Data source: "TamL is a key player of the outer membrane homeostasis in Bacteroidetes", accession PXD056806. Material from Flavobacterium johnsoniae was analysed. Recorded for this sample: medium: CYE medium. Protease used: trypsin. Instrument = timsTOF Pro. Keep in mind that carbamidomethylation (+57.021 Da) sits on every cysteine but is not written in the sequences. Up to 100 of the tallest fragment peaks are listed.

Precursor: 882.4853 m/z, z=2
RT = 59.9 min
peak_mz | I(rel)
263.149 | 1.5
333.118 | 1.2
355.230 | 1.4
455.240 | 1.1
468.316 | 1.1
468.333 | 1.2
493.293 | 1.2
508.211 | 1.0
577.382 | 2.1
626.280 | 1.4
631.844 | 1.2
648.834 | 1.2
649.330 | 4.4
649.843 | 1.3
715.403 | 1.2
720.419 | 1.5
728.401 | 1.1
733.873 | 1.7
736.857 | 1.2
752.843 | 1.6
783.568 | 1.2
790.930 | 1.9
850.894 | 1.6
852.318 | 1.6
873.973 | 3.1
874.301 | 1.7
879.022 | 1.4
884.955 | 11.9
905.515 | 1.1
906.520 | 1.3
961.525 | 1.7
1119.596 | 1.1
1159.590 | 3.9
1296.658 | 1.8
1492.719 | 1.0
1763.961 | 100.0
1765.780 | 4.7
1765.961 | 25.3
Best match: AIIGIHNSVMGPALGGTR
Probability: 0.90
PTMs: none
Calculated mass: 1762.9512 Da
Precursor error: +2.7 ppm
Matched intensity: 59%
Bonds covered: 6 of 17
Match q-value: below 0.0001
Neutral mass: 1762.956 Da
Fragment assignments:
- 1763.961: precursor
- 1159.590: y12
- 873.973: precursor-NH3²⁺
- 1296.658: y13
- 733.873: y15²⁺
- 355.230: b4
- 648.834: y13²⁺
- 728.401: y8
- 905.515: b9
- 468.316: b5